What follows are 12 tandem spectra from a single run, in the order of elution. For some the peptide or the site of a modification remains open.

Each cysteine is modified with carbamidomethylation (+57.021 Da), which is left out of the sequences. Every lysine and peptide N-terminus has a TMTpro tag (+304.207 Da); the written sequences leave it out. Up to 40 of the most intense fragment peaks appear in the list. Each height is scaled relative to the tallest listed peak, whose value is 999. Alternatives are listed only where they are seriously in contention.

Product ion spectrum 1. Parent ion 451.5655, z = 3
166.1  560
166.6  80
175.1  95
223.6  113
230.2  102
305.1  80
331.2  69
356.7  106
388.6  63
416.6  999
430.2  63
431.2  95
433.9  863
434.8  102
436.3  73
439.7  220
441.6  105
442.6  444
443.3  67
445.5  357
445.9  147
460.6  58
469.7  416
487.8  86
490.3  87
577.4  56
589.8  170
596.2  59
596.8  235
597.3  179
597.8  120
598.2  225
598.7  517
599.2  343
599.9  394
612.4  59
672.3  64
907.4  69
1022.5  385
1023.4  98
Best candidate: ANSSGGEDRR, 98%
Precursor mass error: -1.3 ppm
Residues whose order the peaks leave open: A1-N2, S4-E7
Fragment assignments:
166.1  560 [y2^2+]
166.6  80 [unassigned]
175.1  95 [y1]
223.6  113 [y3^2+]
230.2  102 [unassigned]
305.1  80 [unassigned]
331.2  69 [y2]
356.7  106 [unassigned]
388.6  63 [y7^2+]
416.6  999 [unassigned]
430.2  63 [unassigned]
431.2  95 [unassigned]
433.9  863 [unassigned]
434.8  102 [unassigned]
436.3  73 [unassigned]
439.7  220 [unassigned]
441.6  105 [unassigned]
442.6  444 [unassigned]
443.3  67 [unassigned]
445.5  357 [unassigned]
445.9  147 [unassigned]
460.6  58 [unassigned]
469.7  416 [unassigned]
487.8  86 [unassigned]
490.3  87 [b2]
577.4  56 [b3]
589.8  170 [b9^2+]
596.2  59 [unassigned]
596.8  235 [unassigned]
597.3  179 [unassigned]
597.8  120 [unassigned]
598.2  225 [unassigned]
598.7  517 [unassigned]
599.2  343 [unassigned]
599.9  394 [unassigned]
612.4  59 [unassigned]
672.3  64 [y6-NH3]
907.4  69 [b7]
1022.5  385 [b8]
1023.4  98 [b8 isotope]

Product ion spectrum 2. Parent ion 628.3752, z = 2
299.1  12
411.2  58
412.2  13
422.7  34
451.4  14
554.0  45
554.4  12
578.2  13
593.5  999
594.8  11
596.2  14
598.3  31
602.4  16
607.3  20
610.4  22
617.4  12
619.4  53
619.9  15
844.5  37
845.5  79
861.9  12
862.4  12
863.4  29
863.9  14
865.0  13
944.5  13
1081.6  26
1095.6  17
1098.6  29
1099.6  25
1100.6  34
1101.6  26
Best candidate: AQLIDVHR, 70%; alternatively AQLLDVHR, 15%
Fragment assignments, assuming the first:
299.1  12 [unassigned]
411.2  58 [y3]
412.2  13 [y3 isotope]
422.7  34 [unassigned]
451.4  14 [unassigned]
554.0  45 [unassigned]
554.4  12 [unassigned]
578.2  13 [unassigned]
593.5  999 [unassigned]
594.8  11 [unassigned]
596.2  14 [unassigned]
598.3  31 [unassigned]
602.4  16 [unassigned]
607.3  20 [unassigned]
610.4  22 [unassigned]
617.4  12 [unassigned]
619.4  53 [precursor-H2O^2+]
619.9  15 [unassigned]
844.5  37 [unassigned]
845.5  79 [b5]
861.9  12 [unassigned]
862.4  12 [unassigned]
863.4  29 [y7-NH3]
863.9  14 [unassigned]
865.0  13 [unassigned]
944.5  13 [unassigned]
1081.6  26 [b7]
1095.6  17 [unassigned]
1098.6  29 [unassigned]
1099.6  25 [unassigned]
1100.6  34 [unassigned]
1101.6  26 [unassigned]

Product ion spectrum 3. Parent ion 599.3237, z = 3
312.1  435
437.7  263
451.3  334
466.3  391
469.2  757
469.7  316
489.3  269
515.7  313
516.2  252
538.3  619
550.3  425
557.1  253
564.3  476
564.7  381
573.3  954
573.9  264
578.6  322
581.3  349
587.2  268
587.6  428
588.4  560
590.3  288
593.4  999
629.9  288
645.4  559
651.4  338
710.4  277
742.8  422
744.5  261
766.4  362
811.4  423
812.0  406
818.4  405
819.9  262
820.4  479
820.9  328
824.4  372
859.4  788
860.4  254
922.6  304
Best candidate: LAVGVDLNCTHHR, 90%; alternatively IAVGVDLNCTHHR, 10%
Precursor mass error: +0.5 ppm
Residues whose order the peaks leave open: L1-A2, T10-H11
Fragment assignments, assuming the first:
312.1  435 [y2]
437.7  263 [unassigned]
451.3  334 [unassigned]
466.3  391 [unassigned]
469.2  757 [y7^2+]
469.7  316 [unassigned]
489.3  269 [b2]
515.7  313 [unassigned]
516.2  252 [unassigned]
538.3  619 [unassigned]
550.3  425 [y4]
557.1  253 [unassigned]
564.3  476 [unassigned]
564.7  381 [unassigned]
573.3  954 [unassigned]
573.9  264 [unassigned]
578.6  322 [unassigned]
581.3  349 [unassigned]
587.2  268 [unassigned]
587.6  428 [unassigned]
588.4  560 [b3]
590.3  288 [unassigned]
593.4  999 [precursor-H2O^3+]
629.9  288 [unassigned]
645.4  559 [b4]
651.4  338 [unassigned]
710.4  277 [y5]
742.8  422 [b11^2+]
744.5  261 [b5]
766.4  362 [unassigned]
811.4  423 [b12^2+]
812.0  406 [unassigned]
818.4  405 [unassigned]
819.9  262 [unassigned]
820.4  479 [unassigned]
820.9  328 [unassigned]
824.4  372 [y6]
859.4  788 [b6]
860.4  254 [b6 isotope]
922.6  304 [unassigned]

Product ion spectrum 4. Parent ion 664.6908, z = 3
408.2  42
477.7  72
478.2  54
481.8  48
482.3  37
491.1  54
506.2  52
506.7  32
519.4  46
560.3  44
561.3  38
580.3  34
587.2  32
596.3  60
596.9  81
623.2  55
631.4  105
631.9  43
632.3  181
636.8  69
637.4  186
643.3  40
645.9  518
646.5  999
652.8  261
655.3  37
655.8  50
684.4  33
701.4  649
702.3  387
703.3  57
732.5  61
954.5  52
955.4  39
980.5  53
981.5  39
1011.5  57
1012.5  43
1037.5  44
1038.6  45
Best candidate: AAIATTM[Oxidation]GPGVPLDSNR picked at isotope +1, 90%
Residues whose order the peaks leave open: A1-I3, T6-M7, P9-G10, P12-L13, D14-R17
Fragment assignments:
408.2  42 [unassigned]
477.7  72 [y9^2+]
478.2  54 [unassigned]
481.8  48 [unassigned]
482.3  37 [unassigned]
491.1  54 [y4]
506.2  52 [y10^2+]
506.7  32 [unassigned]
519.4  46 [b8^2+]
560.3  44 [b3]
561.3  38 [unassigned]
580.3  34 [unassigned]
587.2  32 [unassigned]
596.3  60 [b10^2+]
596.9  81 [unassigned]
623.2  55 [unassigned]
631.4  105 [b4]
631.9  43 [unassigned]
632.3  181 [unassigned]
636.8  69 [unassigned]
637.4  186 [unassigned]
643.3  40 [unassigned]
645.9  518 [b11^2+]
646.5  999 [unassigned]
652.8  261 [unassigned]
655.3  37 [unassigned]
655.8  50 [unassigned]
684.4  33 [y6-NH3]
701.4  649 [y6]
702.3  387 [y6 isotope]
703.3  57 [unassigned]
732.5  61 [b5]
954.5  52 [y9]
955.4  39 [y9 isotope]
980.5  53 [b7]
981.5  39 [b7 isotope]
1011.5  57 [y10]
1012.5  43 [y10 isotope]
1037.5  44 [b8]
1038.6  45 [unassigned]

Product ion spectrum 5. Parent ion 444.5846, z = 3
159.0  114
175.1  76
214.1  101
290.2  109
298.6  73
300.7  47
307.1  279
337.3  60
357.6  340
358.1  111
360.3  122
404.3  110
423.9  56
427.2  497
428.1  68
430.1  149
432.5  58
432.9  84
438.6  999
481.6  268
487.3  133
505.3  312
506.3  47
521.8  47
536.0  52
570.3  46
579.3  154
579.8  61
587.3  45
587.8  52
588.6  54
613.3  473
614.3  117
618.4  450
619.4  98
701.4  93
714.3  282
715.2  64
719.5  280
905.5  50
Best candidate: VTLTWHDR, 99%
Precursor mass error: +0.1 ppm
Residues whose order the peaks leave open: none
Fragment assignments:
159.0  114 [imm(W)]
175.1  76 [y1]
214.1  101 [y3^2+]
290.2  109 [y2]
298.6  73 [unassigned]
300.7  47 [unassigned]
307.1  279 [y4^2+]
337.3  60 [unassigned]
357.6  340 [y5^2+]
358.1  111 [unassigned]
360.3  122 [b4^2+]
404.3  110 [b1]
423.9  56 [unassigned]
427.2  497 [y3]
428.1  68 [y3 isotope]
430.1  149 [unassigned]
432.5  58 [unassigned]
432.9  84 [unassigned]
438.6  999 [precursor-H2O^3+]
481.6  268 [unassigned]
487.3  133 [b2-H2O]
505.3  312 [b2]
506.3  47 [b2 isotope]
521.8  47 [b6^2+]
536.0  52 [unassigned]
570.3  46 [b7-H2O^2+]
579.3  154 [b7^2+]
579.8  61 [unassigned]
587.3  45 [unassigned]
587.8  52 [unassigned]
588.6  54 [unassigned]
613.3  473 [y4]
614.3  117 [y4 isotope]
618.4  450 [b3]
619.4  98 [b3 isotope]
701.4  93 [b4-H2O]
714.3  282 [y5]
715.2  64 [y5 isotope]
719.5  280 [b4]
905.5  50 [b5]

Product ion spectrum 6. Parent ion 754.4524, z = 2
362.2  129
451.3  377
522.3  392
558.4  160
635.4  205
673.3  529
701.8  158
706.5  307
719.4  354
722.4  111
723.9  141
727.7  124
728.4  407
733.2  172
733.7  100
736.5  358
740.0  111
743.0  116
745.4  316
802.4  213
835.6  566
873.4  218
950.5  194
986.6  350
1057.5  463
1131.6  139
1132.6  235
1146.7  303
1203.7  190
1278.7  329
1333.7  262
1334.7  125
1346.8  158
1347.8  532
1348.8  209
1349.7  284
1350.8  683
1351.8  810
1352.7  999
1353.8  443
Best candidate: GPVDEALAK, 99%
Precursor mass error: -0.0 ppm
Residues whose order the peaks leave open: P2-V3
Fragment assignments:
362.2  129 [b1]
451.3  377 [y1]
522.3  392 [y2]
558.4  160 [b3]
635.4  205 [y3]
673.3  529 [b4]
701.8  158 [unassigned]
706.5  307 [y4]
719.4  354 [unassigned]
722.4  111 [unassigned]
723.9  141 [unassigned]
727.7  124 [unassigned]
728.4  407 [unassigned]
733.2  172 [unassigned]
733.7  100 [unassigned]
736.5  358 [unassigned]
740.0  111 [unassigned]
743.0  116 [unassigned]
745.4  316 [precursor-H2O^2+]
802.4  213 [b5]
835.6  566 [y5]
873.4  218 [b6]
950.5  194 [y6]
986.6  350 [b7]
1057.5  463 [b8]
1131.6  139 [unassigned]
1132.6  235 [unassigned]
1146.7  303 [y8]
1203.7  190 [unassigned]
1278.7  329 [unassigned]
1333.7  262 [unassigned]
1334.7  125 [unassigned]
1346.8  158 [unassigned]
1347.8  532 [unassigned]
1348.8  209 [unassigned]
1349.7  284 [unassigned]
1350.8  683 [unassigned]
1351.8  810 [unassigned]
1352.7  999 [unassigned]
1353.8  443 [unassigned]

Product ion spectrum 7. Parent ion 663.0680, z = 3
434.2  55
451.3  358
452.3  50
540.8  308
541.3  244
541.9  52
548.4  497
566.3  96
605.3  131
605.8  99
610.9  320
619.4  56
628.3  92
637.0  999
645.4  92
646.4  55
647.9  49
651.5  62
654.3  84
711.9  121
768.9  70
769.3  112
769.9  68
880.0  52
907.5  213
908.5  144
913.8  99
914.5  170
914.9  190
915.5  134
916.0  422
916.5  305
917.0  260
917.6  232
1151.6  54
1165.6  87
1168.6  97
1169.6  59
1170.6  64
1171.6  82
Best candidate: EKVDELVDK, 99%
Precursor mass error: +0.1 ppm
Residues whose order the peaks leave open: E1-D4, L6-V7
Fragment assignments:
434.2  55 [unassigned]
451.3  358 [y1]
452.3  50 [y1 isotope]
540.8  308 [b4^2+]
541.3  244 [unassigned]
541.9  52 [unassigned]
548.4  497 [unassigned]
566.3  96 [y2]
605.3  131 [b5^2+]
605.8  99 [unassigned]
610.9  320 [unassigned]
619.4  56 [unassigned]
628.3  92 [unassigned]
637.0  999 [unassigned]
645.4  92 [unassigned]
646.4  55 [unassigned]
647.9  49 [unassigned]
651.5  62 [unassigned]
654.3  84 [unassigned]
711.9  121 [b7^2+]
768.9  70 [unassigned]
769.3  112 [unassigned]
769.9  68 [unassigned]
880.0  52 [unassigned]
907.5  213 [y5]
908.5  144 [y5 isotope]
913.8  99 [unassigned]
914.5  170 [unassigned]
914.9  190 [unassigned]
915.5  134 [unassigned]
916.0  422 [unassigned]
916.5  305 [unassigned]
917.0  260 [unassigned]
917.6  232 [unassigned]
1151.6  54 [unassigned]
1165.6  87 [unassigned]
1168.6  97 [unassigned]
1169.6  59 [unassigned]
1170.6  64 [unassigned]
1171.6  82 [unassigned]

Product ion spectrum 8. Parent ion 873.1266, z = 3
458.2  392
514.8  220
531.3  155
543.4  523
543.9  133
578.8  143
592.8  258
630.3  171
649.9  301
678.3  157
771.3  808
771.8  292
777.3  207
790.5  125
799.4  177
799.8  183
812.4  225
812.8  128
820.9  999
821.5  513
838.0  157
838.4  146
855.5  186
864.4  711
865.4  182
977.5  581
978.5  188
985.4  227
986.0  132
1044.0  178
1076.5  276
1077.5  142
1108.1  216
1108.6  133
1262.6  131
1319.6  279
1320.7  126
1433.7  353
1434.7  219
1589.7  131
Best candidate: VTGTHDLGVNGGEVISFVQGGNR, 99%
Precursor mass error: -0.0 ppm
Residues whose order the peaks leave open: V1-D6, G12-E13, G20-R23
Fragment assignments:
458.2  392 [b6^2+]
514.8  220 [b7^2+]
531.3  155 [y5]
543.4  523 [b8^2+]
543.9  133 [unassigned]
578.8  143 [unassigned]
592.8  258 [b9^2+]
630.3  171 [y6]
649.9  301 [b10^2+]
678.3  157 [b11^2+]
771.3  808 [b13^2+]
771.8  292 [unassigned]
777.3  207 [y7]
790.5  125 [unassigned]
799.4  177 [unassigned]
799.8  183 [unassigned]
812.4  225 [b14-NH3^2+ or b14-H2O^2+]
812.8  128 [unassigned]
820.9  999 [b14^2+]
821.5  513 [unassigned]
838.0  157 [unassigned]
838.4  146 [unassigned]
855.5  186 [unassigned]
864.4  711 [y8]
865.4  182 [y8 isotope]
977.5  581 [y9]
978.5  188 [y9 isotope]
985.4  227 [b17-H2O^2+]
986.0  132 [unassigned]
1044.0  178 [b18^2+]
1076.5  276 [y10]
1077.5  142 [y10 isotope]
1108.1  216 [unassigned]
1108.6  133 [b19^2+]
1262.6  131 [y12]
1319.6  279 [y13]
1320.7  126 [y13 isotope]
1433.7  353 [y14]
1434.7  219 [y14 isotope]
1589.7  131 [y16]

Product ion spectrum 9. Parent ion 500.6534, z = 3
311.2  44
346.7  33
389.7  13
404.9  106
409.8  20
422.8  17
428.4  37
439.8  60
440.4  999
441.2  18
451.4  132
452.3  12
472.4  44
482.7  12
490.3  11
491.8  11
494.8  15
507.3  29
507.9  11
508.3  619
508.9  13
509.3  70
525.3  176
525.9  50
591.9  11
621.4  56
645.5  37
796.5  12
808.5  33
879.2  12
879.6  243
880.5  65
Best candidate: NLIYALGK, 99%
Precursor mass error: +1.0 ppm
Residues whose order the peaks leave open: N1-I3
Fragment assignments:
311.2  44 [y3^2+]
346.7  33 [y4^2+]
389.7  13 [unassigned]
404.9  106 [b4^2+]
409.8  20 [unassigned]
422.8  17 [unassigned]
428.4  37 [y5^2+]
439.8  60 [unassigned]
440.4  999 [b5^2+]
441.2  18 [unassigned]
451.4  132 [y1]
452.3  12 [y1 isotope]
472.4  44 [unassigned]
482.7  12 [unassigned]
490.3  11 [unassigned]
491.8  11 [unassigned]
494.8  15 [unassigned]
507.3  29 [unassigned]
507.9  11 [unassigned]
508.3  619 [y2]
508.9  13 [unassigned]
509.3  70 [unassigned]
525.3  176 [b7^2+]
525.9  50 [unassigned]
591.9  11 [unassigned]
621.4  56 [y3]
645.5  37 [b3]
796.5  12 [unassigned]
808.5  33 [b4]
879.2  12 [unassigned]
879.6  243 [b5]
880.5  65 [b5 isotope]

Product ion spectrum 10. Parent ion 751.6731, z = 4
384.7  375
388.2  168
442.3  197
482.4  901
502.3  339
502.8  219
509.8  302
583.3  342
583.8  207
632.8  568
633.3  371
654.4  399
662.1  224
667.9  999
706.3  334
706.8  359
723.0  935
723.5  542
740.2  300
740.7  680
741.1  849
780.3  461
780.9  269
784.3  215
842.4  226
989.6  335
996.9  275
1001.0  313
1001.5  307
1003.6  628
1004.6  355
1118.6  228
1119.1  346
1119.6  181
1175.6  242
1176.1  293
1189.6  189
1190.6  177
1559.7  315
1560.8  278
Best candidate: HLVNPFKPSWGEPYIEQVVR, 90%
Precursor mass error: +0.2 ppm
Residues whose order the peaks leave open: L2-V3, P5-F6, P8-W10, G11-E12, P13-R20
Fragment assignments:
384.7  375 [b4^2+]
388.2  168 [unassigned]
442.3  197 [b1]
482.4  901 [unassigned]
502.3  339 [y8^2+]
502.8  219 [unassigned]
509.8  302 [unassigned]
583.3  342 [unassigned]
583.8  207 [unassigned]
632.8  568 [unassigned]
633.3  371 [unassigned]
654.4  399 [b3]
662.1  224 [unassigned]
667.9  999 [b12^3+]
706.3  334 [unassigned]
706.8  359 [unassigned]
723.0  935 [b7^2+ or y12-H2O^2+]
723.5  542 [unassigned]
740.2  300 [unassigned]
740.7  680 [unassigned]
741.1  849 [unassigned]
780.3  461 [y13^2+]
780.9  269 [unassigned]
784.3  215 [y17^3+]
842.4  226 [unassigned]
989.6  335 [unassigned]
996.9  275 [y14^2+]
1001.0  313 [b12^2+]
1001.5  307 [unassigned]
1003.6  628 [y8]
1004.6  355 [y8 isotope]
1118.6  228 [unassigned]
1119.1  346 [y16^2+]
1119.6  181 [unassigned]
1175.6  242 [unassigned]
1176.1  293 [y17^2+]
1189.6  189 [y10]
1190.6  177 [y10 isotope]
1559.7  315 [y13]
1560.8  278 [y13 isotope]

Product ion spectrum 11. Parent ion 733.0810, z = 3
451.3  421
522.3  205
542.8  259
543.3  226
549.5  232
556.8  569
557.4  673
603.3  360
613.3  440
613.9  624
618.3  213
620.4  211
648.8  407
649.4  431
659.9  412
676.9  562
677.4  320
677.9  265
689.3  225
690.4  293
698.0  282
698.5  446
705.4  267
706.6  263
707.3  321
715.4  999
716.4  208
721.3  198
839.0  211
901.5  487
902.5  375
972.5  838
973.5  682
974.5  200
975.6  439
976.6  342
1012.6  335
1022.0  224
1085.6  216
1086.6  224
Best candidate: TVGQVADHLAGLLNTLDR, 90%
Precursor mass error: +1.1 ppm
Residues whose order the peaks leave open: T1-Q4, V5-D7, N14-D17
Fragment assignments:
451.3  421 [y8^2+]
522.3  205 [unassigned]
542.8  259 [unassigned]
543.3  226 [y10^2+]
549.5  232 [unassigned]
556.8  569 [b8^2+]
557.4  673 [unassigned]
603.3  360 [unassigned]
613.3  440 [b9^2+]
613.9  624 [unassigned]
618.3  213 [y5]
620.4  211 [unassigned]
648.8  407 [b10^2+]
649.4  431 [unassigned]
659.9  412 [unassigned]
676.9  562 [unassigned]
677.4  320 [b11^2+]
677.9  265 [unassigned]
689.3  225 [unassigned]
690.4  293 [b4]
698.0  282 [unassigned]
698.5  446 [unassigned]
705.4  267 [unassigned]
706.6  263 [unassigned]
707.3  321 [unassigned]
715.4  999 [unassigned]
716.4  208 [unassigned]
721.3  198 [unassigned]
839.0  211 [unassigned]
901.5  487 [y8]
902.5  375 [unassigned]
972.5  838 [y9]
973.5  682 [unassigned]
974.5  200 [unassigned]
975.6  439 [b7]
976.6  342 [b7 isotope]
1012.6  335 [b17^2+]
1022.0  224 [unassigned]
1085.6  216 [y10]
1086.6  224 [unassigned]

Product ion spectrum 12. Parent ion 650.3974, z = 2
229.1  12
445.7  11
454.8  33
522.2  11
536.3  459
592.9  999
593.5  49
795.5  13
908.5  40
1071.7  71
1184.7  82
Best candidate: LLYTLYLP, 90%
Precursor mass error: -0.6 ppm
Residues whose order the peaks leave open: L1-T4
Fragment assignments:
229.1  12 [y2]
445.7  11 [unassigned]
454.8  33 [b5^2+]
522.2  11 [unassigned]
536.3  459 [unassigned]
592.9  999 [unassigned]
593.5  49 [unassigned]
795.5  13 [b4]
908.5  40 [b5]
1071.7  71 [b6]
1184.7  82 [b7]

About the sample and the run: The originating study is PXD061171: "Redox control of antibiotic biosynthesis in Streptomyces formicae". Sampled organism(s): Streptomyces formicae. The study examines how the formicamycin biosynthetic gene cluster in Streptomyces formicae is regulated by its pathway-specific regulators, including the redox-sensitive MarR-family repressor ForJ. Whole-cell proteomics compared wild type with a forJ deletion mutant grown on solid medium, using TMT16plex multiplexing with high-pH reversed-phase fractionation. Recorded for this sample: material: whole-cell biomass; medium: SFM agar; time: 5 days growth. The protease used was trypsin. The spectra come from Orbitrap Eclipse, and fragmentation was by CID. Fragment m/z values are accurate only to about 0.5.